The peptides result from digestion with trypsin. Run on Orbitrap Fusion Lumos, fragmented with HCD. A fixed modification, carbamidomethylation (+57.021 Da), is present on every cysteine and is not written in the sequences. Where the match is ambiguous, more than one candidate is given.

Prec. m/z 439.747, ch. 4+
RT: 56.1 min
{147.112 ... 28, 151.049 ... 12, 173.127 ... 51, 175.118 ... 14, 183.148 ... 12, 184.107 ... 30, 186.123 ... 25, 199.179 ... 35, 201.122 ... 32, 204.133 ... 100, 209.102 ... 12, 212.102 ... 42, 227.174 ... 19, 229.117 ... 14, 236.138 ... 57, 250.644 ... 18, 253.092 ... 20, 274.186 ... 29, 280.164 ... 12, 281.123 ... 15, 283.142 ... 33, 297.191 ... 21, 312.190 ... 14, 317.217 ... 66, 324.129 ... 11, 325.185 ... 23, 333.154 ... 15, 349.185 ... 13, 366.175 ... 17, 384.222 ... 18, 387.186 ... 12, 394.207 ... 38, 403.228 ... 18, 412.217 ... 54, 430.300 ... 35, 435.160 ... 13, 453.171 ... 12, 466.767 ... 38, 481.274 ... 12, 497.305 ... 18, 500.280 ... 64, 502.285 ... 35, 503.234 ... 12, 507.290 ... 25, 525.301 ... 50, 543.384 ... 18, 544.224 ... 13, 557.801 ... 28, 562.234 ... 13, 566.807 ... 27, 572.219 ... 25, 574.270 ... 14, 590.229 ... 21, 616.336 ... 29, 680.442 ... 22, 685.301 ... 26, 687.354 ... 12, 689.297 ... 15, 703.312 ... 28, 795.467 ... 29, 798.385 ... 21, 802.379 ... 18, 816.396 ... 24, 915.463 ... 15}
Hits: {"GT[Dehydrated]AISLVEAHDHLLLGK": "65%", "GTAIS[Dehydrated]LVEAHDHLLLGK": "20%"}
The site of the modification is ambiguous.
Neutral mass: 1754.959 Da
Matched peaks (best match): 147.112 is y1, 173.127 is internal IS-CO, 184.107 is a3, 186.123 is y2-H2O, 199.179 is internal LL-CO, 201.122 is internal IS, 204.133 is y2, 209.102 is internal AH, 212.102 is b3, 227.174 is internal LL, 229.117 is internal VE, 253.092 is internal HD, 297.191 is a4, 317.217 is y3, 324.129 is internal AHD, 325.185 is b4, 366.175 is internal DHL, 384.222 is a5, 394.207 is b5-H2O, 412.217 is b5, 430.300 is y4, 453.171 is internal EAHD, 466.767 is y8^2+, 497.305 is a6, 502.285 is y9^2+, 503.234 is internal HDHL, 507.290 is b6-H2O, 525.301 is b6, 543.384 is y5, 557.801 is y10-H2O^2+, 566.807 is y10^2+, 616.336 is y11^2+, 680.442 is y6, 795.467 is y7